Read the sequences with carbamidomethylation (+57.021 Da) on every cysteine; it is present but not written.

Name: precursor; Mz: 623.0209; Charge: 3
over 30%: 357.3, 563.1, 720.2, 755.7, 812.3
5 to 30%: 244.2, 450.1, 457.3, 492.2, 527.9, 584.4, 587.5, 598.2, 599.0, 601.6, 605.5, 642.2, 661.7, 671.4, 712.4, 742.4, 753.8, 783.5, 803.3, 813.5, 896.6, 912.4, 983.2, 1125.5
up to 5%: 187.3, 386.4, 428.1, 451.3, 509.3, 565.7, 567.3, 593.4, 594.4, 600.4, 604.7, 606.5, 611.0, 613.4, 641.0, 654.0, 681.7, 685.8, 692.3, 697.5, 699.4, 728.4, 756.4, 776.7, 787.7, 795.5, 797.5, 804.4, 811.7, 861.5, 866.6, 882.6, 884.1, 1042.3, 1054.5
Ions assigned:
- y2+, 244.2
- y3+, 357.3
- b10++, 492.2
- y5-H2O+, 509.3
- b11++, 527.9
- b12++, 563.1
- y6-NH3+, 567.3
- y6+, 584.4
- b13++, 599.0
- b14++, 642.2
- y7+, 671.4
- b7+, 712.4
- b16++, 720.2
- y8+, 742.4
- b17++, 755.7
- b8+, 783.5
- b18++, 812.3
- b9+, 912.4
- b10+, 983.2
- b11+, 1054.5
- b12+, 1125.5
Rank 1: LQAQSALAEAAAASGVALPK (90%)
Modifications: none
Elemental formula: C81H139N23O27
Theoretical neutral mass: 1866.0211 Da
Explained intensity: 68%
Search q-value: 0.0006
Protein match: Os10g0573800 protein (Os10g0573800, A3C7K0)
Observed mass: 1866.041 Da
Residues whose order the peaks leave open: L1-L7, G15-V16, P19-K20

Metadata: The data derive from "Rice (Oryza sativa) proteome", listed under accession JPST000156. The sample was prepared from Oryza sativa. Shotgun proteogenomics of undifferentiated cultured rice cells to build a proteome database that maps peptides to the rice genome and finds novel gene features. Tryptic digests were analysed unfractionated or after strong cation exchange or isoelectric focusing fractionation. Sample conditions: material: undifferentiated cultured cells; extract: tryptic digest; fraction: IEF fraction 4. Proteins were subjected to digestion with trypsin. Mass spectrometer used: LTQ Orbitrap. Low-resolution MS/MS; allow 0.5 m/z on fragment masses.